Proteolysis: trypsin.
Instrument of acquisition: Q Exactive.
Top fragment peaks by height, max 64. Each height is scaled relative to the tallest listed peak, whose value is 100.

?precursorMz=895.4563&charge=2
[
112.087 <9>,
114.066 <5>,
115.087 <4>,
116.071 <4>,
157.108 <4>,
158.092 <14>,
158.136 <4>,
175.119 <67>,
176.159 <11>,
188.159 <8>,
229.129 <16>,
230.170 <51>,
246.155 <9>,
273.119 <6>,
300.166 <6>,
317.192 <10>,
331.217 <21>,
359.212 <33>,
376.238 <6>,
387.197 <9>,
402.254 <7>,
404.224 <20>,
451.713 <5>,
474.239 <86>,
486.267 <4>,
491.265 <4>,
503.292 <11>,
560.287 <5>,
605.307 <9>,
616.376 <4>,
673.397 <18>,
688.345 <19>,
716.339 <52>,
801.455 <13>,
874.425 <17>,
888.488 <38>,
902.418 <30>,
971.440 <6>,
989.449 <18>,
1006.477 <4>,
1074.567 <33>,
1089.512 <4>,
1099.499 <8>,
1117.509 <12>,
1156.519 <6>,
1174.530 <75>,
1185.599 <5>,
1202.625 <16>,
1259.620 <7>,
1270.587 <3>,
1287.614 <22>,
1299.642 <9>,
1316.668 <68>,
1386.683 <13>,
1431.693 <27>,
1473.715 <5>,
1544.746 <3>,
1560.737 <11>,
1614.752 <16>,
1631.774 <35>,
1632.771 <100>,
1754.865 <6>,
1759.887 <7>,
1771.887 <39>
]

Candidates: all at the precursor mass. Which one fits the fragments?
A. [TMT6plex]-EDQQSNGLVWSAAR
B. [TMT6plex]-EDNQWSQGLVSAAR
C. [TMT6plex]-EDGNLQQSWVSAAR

[TMT6plex]-EDNQWSQGLVSAAR, option B. Counting the matched b and y ions gives 12 for A, 24 for B and 14 for C.

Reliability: 99%
Assignments: 112.087 = immonium R-NH3; 157.108 = y(1)-H2O; 158.092 = y(1)-NH3; 175.119 = y(1); 229.129 = y(2)-NH3; 230.170 = intact tag; 246.155 = y(2); 273.119 = internal SQG; 300.166 = y(3)-NH3; 317.192 = y(3); 331.217 = a(1); 359.212 = b(1); 387.197 = y(4)-NH3; 404.224 = y(4); 474.239 = b(2); 486.267 = y(5)-NH3; 503.292 = y(5); 560.287 = a(3); 616.376 = y(6); 673.397 = y(7); 688.345 = a(4); 716.339 = b(4); 801.455 = y(8); 874.425 = a(5); 888.488 = y(9); 902.418 = b(5); 971.440 = b(6)-H2O; 989.449 = b(6); 1074.567 = y(10); 1089.512 = a(7); 1099.499 = b(7)-H2O; 1117.509 = b(7); 1156.519 = b(8)-H2O; 1174.530 = b(8); 1185.599 = y(11)-NH3; 1202.625 = y(11); 1259.620 = a(9); 1270.587 = b(9)-NH3; 1287.614 = b(9); 1299.642 = y(12)-NH3; 1316.668 = y(12); 1386.683 = b(10); 1431.693 = y(13); 1473.715 = b(11); 1544.746 = b(12)